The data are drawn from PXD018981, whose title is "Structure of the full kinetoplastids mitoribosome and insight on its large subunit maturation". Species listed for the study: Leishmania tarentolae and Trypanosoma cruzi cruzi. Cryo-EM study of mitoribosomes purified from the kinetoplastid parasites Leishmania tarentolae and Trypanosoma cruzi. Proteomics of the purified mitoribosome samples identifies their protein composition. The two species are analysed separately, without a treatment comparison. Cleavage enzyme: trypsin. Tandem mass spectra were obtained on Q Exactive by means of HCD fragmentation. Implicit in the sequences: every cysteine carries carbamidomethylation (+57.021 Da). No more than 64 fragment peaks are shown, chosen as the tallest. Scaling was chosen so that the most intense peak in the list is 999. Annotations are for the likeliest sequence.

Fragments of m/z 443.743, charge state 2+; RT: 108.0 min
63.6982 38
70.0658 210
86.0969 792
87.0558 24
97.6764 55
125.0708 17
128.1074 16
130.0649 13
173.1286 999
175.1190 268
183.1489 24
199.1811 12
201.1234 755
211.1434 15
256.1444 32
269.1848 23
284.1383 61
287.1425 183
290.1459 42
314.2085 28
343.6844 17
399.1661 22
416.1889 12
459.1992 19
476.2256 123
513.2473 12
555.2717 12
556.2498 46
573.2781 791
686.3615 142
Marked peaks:
y1 +R 175.1190
y2 +D 290.1459
y3 +W 476.2256
y4 +P 573.2781
y4 2+ 287.1425
y5 +L 686.3615
y5 2+ 343.6844
b2 +SL 201.1234
b3 +L 314.2085
y3-NH3 459.1992
y4-H2O 555.2717
y4-NH3 556.2498
a2 173.1286
int LP-CO 183.1489
int LP 211.1434
int PW-CO 256.1444
int PW 284.1383
int PWD 399.1661
immonium P 70.0658
immonium L/I 86.0969
Likeliest peptide: SLLPWDR
Confidence: 0.99
Modified residues: none; Backbone bonds with an ion: 5 of 6; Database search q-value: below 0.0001; Neutral mass: 885.471 Da